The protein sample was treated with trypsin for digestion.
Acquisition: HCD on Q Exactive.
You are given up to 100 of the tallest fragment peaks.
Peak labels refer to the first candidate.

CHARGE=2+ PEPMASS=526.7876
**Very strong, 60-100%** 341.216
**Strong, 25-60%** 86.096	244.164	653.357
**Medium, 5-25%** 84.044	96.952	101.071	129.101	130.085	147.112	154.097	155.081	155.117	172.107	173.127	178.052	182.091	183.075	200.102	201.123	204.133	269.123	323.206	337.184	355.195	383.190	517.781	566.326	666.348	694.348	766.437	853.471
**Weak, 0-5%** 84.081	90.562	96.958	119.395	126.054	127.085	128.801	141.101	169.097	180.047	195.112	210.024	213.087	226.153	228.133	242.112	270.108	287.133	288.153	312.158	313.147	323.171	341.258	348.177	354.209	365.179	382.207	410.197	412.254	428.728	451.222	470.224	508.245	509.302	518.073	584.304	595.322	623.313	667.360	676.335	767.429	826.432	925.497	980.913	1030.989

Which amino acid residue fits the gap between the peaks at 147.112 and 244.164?
Gap of 97.052 observed, consistent with residue mass 97.053 for proline (P).

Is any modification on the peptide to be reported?
The answer is no.

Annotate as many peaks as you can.
y1 147.11
y2 244.16
y3 341.22
y4 412.25
y5 509.30
y6 566.33
y7 653.36
y8 766.44
y9 853.47
b2 200.10
b3 287.13
y1-18 129.10
y1-17 130.09
y2-18 226.15
y3-18 323.21
b2-18 182.09
b2-17 183.08
b3-18 269.12
b3-17 270.11
b4-18 382.21
b4-17 383.19
b5-17 470.22
b7-18 623.31
b8-18 694.35
a1 101.07
a2 172.11
precursor-18^2 517.78
int(GP-28) 127.09
int(PA-28) 141.10
int(GP) 155.08
int(PA) 169.10
int(SI-28) 173.13
int(PP) 195.11
int(SI) 201.12
int(SGP) 242.11
int(SIS) 288.15
int(SGPA) 313.15
int(GPAP) 323.17
int(ISGP) 355.20
imm. Q-17 84.04
imm. K-17 84.08
imm. L/I 86.10

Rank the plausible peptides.
QASISGPAPPK
Match confidence: 99%
Competing matches: none found

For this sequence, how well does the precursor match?
From the calculated m/z, 526.7904, an error of -5.3 ppm follows.

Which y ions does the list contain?
y1, y2, y3, y4, y5, y6, y7, y8 and y9.

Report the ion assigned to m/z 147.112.
Ion: y1. m/z: 147.112. Corresponds to the last residue (K), charge 1+.

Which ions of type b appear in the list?
b2 and b3.